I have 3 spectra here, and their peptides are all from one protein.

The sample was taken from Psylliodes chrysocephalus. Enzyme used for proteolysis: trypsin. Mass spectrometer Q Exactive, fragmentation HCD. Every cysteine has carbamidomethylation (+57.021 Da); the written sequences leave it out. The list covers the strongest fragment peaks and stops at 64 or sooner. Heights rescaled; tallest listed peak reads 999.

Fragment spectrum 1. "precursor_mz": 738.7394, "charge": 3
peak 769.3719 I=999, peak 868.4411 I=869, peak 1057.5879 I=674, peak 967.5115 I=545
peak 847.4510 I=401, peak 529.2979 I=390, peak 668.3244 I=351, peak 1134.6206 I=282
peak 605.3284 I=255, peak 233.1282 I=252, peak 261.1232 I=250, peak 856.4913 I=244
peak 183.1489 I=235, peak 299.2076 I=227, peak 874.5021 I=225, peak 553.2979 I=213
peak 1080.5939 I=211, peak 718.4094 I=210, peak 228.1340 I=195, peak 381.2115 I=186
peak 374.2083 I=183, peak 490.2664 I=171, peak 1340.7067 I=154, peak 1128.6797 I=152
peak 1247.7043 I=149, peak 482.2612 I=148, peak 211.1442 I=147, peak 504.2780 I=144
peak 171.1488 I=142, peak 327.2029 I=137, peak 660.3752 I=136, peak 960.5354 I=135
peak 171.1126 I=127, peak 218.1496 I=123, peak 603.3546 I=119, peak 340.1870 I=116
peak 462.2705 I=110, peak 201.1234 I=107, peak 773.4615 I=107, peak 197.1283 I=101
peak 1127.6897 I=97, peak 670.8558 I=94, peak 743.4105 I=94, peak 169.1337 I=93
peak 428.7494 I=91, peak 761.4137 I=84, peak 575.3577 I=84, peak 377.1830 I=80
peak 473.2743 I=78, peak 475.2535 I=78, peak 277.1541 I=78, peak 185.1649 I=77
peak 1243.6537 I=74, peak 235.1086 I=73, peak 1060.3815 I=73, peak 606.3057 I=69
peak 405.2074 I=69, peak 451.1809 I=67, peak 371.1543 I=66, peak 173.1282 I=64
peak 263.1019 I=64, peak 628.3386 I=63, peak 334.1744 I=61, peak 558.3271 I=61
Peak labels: 218.1496 is y2+; 381.2115 is y3+; 482.2612 is y4+; 553.2979 is y5+; 277.1541 is y5++; 668.3244 is y6+; 769.3719 is y7+; 868.4411 is y8+; 967.5115 is y9+; 1080.5939 is y10+; 1243.6537 is y11+; 1340.7067 is y12+; 670.8558 is y12++; 171.1126 is b2+; 228.1340 is b3+; 327.2029 is b4+; 490.2664 is b5+; 603.3546 is b6+; 660.3752 is b7+; 773.4615 is b8+; 874.5021 is b9+; 1134.6206 is b11+; 1247.7043 is b12+; 201.1234 is y2-NH3+; 475.2535 is y9-H2O++; 856.4913 is b9-H2O+; 299.2076 is a4+; 462.2705 is a5+; 575.3577 is a6+; 233.1282 is int PY-CO; 235.1086 is int YA; 261.1232 is int PY; 334.1744 is int YLG; 374.2083 is int PYL; 377.1830 is int GGVY; 451.1809 is int DATY; 473.2743 is int PYLV
Match: LGGVYLGLTPYLVVTDATYAK, 99%

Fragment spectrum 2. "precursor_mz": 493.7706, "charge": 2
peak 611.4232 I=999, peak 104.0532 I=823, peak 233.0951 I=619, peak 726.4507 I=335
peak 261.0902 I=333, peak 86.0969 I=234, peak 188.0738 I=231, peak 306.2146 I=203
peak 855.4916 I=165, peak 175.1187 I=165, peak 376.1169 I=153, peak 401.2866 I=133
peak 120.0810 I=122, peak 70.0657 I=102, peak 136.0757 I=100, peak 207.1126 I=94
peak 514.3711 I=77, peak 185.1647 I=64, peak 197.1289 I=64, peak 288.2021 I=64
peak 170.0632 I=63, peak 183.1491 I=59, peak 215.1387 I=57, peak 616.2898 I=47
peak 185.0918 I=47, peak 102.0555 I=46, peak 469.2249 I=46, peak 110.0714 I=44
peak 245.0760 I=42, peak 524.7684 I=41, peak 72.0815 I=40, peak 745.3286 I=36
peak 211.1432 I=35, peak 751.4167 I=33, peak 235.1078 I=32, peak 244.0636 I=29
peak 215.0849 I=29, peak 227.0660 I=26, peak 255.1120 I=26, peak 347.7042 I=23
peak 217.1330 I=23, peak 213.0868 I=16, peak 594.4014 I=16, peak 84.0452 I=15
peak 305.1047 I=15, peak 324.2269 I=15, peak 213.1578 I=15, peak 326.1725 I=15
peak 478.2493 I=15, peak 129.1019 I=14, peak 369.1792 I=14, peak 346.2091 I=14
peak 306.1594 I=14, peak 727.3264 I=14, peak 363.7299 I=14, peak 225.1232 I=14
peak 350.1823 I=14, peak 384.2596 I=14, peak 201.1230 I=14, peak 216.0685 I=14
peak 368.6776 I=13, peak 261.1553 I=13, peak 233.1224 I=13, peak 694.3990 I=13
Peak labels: 175.1187 is y1+; 288.2021 is y2+; 401.2866 is y3+; 514.3711 is y4+; 611.4232 is y5+; 306.2146 is y5++; 726.4507 is y6+; 363.7299 is y6++; 855.4916 is y7+; 261.0902 is b2+; 376.1169 is b3+; 384.2596 is y3-NH3+; 594.4014 is y5-NH3+; 233.0951 is a2+; 183.1491 is int PI-CO; 185.0918 is int DP-CO; 211.1432 is int PI; 213.0868 is int DP; 227.0660 is int ED-H2O; 245.0760 is int ED; 324.2269 is int PIL; 326.1725 is int DPI; 70.0657 is immonium P; 84.0452 is immonium E-H2O; 86.0969 is immonium L/I; 102.0555 is immonium E; 104.0532 is immonium M
Match: MEDPILLR, 99%

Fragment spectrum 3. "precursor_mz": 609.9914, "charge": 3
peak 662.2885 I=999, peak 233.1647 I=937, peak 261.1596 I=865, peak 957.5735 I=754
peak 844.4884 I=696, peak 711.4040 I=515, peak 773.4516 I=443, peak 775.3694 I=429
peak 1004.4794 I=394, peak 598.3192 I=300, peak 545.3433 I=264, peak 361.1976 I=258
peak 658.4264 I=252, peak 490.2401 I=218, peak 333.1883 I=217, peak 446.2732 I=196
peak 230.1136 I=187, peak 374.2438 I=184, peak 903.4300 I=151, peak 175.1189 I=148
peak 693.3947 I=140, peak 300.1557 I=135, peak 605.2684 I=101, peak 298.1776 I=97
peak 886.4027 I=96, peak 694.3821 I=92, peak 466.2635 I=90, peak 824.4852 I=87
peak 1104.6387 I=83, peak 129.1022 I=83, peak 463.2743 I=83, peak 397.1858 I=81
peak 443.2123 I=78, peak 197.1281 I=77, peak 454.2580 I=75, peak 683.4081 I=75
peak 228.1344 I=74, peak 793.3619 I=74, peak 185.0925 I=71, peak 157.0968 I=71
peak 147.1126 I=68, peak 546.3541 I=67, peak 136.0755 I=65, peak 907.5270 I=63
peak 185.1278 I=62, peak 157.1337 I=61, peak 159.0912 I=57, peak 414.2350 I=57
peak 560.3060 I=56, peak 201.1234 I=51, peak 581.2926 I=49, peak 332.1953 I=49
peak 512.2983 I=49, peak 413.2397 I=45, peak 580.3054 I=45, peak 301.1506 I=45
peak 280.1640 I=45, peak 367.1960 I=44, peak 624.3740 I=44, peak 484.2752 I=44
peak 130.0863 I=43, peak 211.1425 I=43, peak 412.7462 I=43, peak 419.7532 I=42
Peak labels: 175.1189 is y1+; 361.1976 is y2+; 490.2401 is y3+; 605.2684 is y4+; 662.2885 is y5+; 775.3694 is y6+; 903.4300 is y7+; 1004.4794 is y8+; 185.0925 is b2+; 298.1776 is b3+; 484.2752 is b5+; 598.3192 is b6+; 711.4040 is b7+; 824.4852 is b8+; 886.4027 is y7-NH3+; 443.2123 is y7-H2O++; 280.1640 is b3-H2O+; 367.1960 is b4-H2O+; 466.2635 is b5-H2O+; 580.3054 is b6-H2O+; 581.2926 is b6-NH3+; 693.3947 is b7-H2O+; 694.3821 is b7-NH3+; 907.5270 is b9-H2O+; 157.0968 is a2+; 683.4081 is a7+; 201.1234 is int LS; 211.1425 is int PL; 228.1344 is int NI; 230.1136 is int TQ; 301.1506 is int SVN; 414.2350 is int LSVN; 624.3740 is int PLSVNI; 159.0912 is immonium W
Match: SPLSVNIITQLGDEWR, 99%
Probable second peptide in the scan: LFLADIVLGTR (2+), giving 261.1596 is b2+; 333.1883 is y3+; 374.2438 is b3+; 446.2732 is y4+; 545.3433 is y5+; 560.3060 is b5+; 658.4264 is y6+; 773.4516 is y7+; 844.4884 is y8+; 957.5735 is y9+; 1104.6387 is y10+

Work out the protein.
Cytochrome P450 (PSYICH_LOCUS15436, A0A9P0DF42).

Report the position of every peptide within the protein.
LGGVYLGLTPYLVVTDATYAK (78-98), SPLSVNIITQLGDEWR (119-134), MEDPILLR (486-493).

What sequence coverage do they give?
Coverage = 45/498 residues = 9%.